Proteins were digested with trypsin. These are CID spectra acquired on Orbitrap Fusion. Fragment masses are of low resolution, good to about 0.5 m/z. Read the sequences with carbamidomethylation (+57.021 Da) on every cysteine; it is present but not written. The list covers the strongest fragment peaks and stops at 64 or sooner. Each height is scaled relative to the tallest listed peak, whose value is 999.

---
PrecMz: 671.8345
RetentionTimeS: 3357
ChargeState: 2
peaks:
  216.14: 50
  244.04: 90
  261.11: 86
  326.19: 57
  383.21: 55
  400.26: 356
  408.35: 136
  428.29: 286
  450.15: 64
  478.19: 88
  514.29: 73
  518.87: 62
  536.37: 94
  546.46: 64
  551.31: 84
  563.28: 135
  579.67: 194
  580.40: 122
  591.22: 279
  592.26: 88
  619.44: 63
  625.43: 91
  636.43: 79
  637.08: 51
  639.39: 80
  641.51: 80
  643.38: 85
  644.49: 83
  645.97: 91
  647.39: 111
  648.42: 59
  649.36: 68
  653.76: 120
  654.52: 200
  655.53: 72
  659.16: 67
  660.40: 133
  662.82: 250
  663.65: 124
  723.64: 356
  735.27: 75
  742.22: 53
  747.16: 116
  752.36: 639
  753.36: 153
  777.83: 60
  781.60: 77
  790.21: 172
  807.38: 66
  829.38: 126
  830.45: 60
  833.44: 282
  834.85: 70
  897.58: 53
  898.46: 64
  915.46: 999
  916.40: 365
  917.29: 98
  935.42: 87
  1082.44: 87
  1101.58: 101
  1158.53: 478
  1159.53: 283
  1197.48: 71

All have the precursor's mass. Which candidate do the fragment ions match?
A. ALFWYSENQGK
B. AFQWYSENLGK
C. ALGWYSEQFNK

Select C (ALGWYSEQFNK). b and y ions that find a matching peak: 4 for A, 2 for B and 15 for C.

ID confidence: 99%
Annotation: 915.46: y7, 752.36: y6, 1158.53: y9, 916.40: y7 M+1, 400.26: a4, 428.29: b4, 1159.53: y9 M+1, 591.22: b5, 662.82: precursor-H2O(2+), 753.36: y6 M+1, 408.35: y3, 660.40: b6-H2O, 647.39: y5-H2O, 1101.58: y8, 536.37: y4, 592.26: b5 M+1, 935.42: b8, 1082.44: b9, 261.11: y2, 551.31: y8(2+), 636.43: y10(2+), 735.27: y6-NH3, 807.38: b7, 898.46: y7-NH3, 897.58: y7-H2O